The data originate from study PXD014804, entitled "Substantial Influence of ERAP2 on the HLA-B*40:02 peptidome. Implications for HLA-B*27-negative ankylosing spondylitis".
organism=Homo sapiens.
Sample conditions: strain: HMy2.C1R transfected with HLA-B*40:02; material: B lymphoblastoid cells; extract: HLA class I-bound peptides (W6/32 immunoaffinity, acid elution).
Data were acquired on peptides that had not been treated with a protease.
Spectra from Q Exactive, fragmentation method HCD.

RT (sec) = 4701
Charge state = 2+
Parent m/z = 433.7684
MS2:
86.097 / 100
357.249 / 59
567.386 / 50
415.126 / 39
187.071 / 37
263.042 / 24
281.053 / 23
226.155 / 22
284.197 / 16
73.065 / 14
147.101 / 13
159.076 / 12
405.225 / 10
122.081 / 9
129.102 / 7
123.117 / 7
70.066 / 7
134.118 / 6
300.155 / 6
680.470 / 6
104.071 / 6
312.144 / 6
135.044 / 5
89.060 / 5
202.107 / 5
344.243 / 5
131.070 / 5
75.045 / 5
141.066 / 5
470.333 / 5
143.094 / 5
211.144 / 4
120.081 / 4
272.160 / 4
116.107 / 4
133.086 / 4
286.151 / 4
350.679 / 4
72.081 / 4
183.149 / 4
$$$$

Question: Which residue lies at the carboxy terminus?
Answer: Leucine or isoleucine, symbol L/I.

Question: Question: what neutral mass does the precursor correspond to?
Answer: 865.522 Da, found by subtracting 1.00728 from the m/z and multiplying the difference by 2.

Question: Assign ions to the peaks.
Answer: {"imm(P)": 70.066, "imm(L/I)": 86.097, "a2": 159.076, "internal IP-CO": 183.149, "b2": 187.071, "internal IP": 211.144, "internal PK": 226.155, "a3": 272.160, "y5^2+": 284.197, "b3": 300.155, "y3": 357.249, "y4": 470.333, "y5": 567.386, "y6": 680.470}

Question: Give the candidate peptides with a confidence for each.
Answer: GEIPLPKL - probable, 90%

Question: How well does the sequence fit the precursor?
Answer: By calculation the m/z is 433.7709, which means an error of -5.8 ppm.

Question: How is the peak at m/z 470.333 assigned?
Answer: The annotation at m/z 470.333 is y4, which stands for the last 4 residues (LPKL), charge 1+.

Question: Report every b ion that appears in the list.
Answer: b2 and b3.

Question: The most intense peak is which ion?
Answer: What appears at m/z 86.097 is imm(L/I), namely the immonium ion of leucine or isoleucine.